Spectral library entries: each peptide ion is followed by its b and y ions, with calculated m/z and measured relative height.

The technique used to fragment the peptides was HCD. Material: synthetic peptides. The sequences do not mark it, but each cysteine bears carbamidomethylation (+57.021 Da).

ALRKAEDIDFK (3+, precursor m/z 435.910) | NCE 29
147.113(30) (y1)
185.128(3) (b2)
270.684(9) (b5++)
294.181(94) (y2)
335.206(6) (b6++)
341.230(5) (b3)
392.719(36) (b7++)
409.208(10) (y3)
449.261(10) (b8++)
469.325(8) (b4)
506.775(100) (b9++)
522.292(6) (y4)
540.362(6) (b5)
561.301(6) (y9++)
580.309(4) (b10++)
617.843(5) (y10++)
637.319(12) (y5)
669.404(9) (b6)
784.431(20) (b7)
897.515(2) (b8)
1012.542(10) (b9)

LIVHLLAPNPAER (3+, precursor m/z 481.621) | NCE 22
175.119(2) (y1)
227.175(5) (b2)
236.629(29) (y4++)
304.162(2) (y2)
342.177(100) (y6++)
345.239(5) (b6++)
375.199(5) (y3)
377.696(9) (y7++)
380.758(9) (b7++)
429.284(16) (b8++)
463.303(5) (b4)
472.251(88) (y4)
486.305(9) (b9++)
559.309(1) (y10++)
576.387(10) (b5)
586.294(12) (y5)
608.844(15) (y11++)
665.385(3) (y12++)
683.347(21) (y6)
689.471(19) (b6)
754.384(4) (y7)
760.508(87) (b7)
867.468(1) (y8)
971.604(10) (b9)
980.552(1) (y9)

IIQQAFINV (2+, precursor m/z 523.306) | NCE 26
118.086(30) (y1)
227.175(73) (b2)
232.129(35) (y2)
345.213(10) (y3)
355.234(4) (b3)
483.293(7) (b4)
492.282(4) (y4)
554.330(29) (b5)
701.398(44) (b6)
814.482(16) (b7)
819.436(100) (y7)
928.525(23) (b8)
932.520(16) (y8)

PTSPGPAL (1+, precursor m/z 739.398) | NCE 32
199.108(2) (b2)
203.139(2) (y2)
286.140(4) (b3)
300.192(37) (y3)
357.213(13) (y4)
383.193(2) (b4)
440.214(5) (b5)
454.266(100) (y5)
541.298(20) (y6)
608.304(3) (b7)

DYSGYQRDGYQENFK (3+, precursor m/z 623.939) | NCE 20
279.098(17) (b2)
366.130(5) (b3)
537.267(1) (y4)
578.773(2) (y9++)
642.802(6) (y10++)
665.325(2) (y5)
724.334(6) (y11++)
752.844(26) (y12++)
796.360(100) (y13++)